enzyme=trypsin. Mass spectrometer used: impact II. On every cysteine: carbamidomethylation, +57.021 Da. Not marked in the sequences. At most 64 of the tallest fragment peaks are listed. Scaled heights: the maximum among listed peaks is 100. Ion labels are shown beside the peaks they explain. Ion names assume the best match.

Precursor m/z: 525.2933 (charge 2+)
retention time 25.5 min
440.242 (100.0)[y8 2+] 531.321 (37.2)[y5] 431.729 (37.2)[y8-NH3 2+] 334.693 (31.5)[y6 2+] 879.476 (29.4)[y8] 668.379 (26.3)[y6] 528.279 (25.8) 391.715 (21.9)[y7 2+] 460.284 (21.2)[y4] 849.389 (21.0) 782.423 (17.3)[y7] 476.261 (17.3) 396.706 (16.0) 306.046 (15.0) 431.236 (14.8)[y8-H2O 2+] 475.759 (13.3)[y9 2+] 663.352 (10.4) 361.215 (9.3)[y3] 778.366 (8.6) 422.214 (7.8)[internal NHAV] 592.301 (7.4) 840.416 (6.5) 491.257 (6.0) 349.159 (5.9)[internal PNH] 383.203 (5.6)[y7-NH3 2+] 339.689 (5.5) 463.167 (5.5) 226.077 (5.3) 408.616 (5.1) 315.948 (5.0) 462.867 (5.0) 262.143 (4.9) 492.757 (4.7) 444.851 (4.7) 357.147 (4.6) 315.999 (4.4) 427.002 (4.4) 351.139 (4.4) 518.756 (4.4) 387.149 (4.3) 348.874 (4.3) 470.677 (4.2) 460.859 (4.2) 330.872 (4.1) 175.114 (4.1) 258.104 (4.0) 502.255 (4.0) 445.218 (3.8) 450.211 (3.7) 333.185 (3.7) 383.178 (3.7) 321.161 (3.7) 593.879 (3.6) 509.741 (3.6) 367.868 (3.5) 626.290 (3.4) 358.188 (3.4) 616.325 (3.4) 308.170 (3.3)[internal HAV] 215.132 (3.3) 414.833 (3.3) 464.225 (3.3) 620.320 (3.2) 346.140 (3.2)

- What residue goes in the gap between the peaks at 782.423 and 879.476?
  Here the gap is 97.053, a match for proline (P) with its residue mass of 97.053.

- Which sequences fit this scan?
  VAPNHAVVSR (prob. 99%)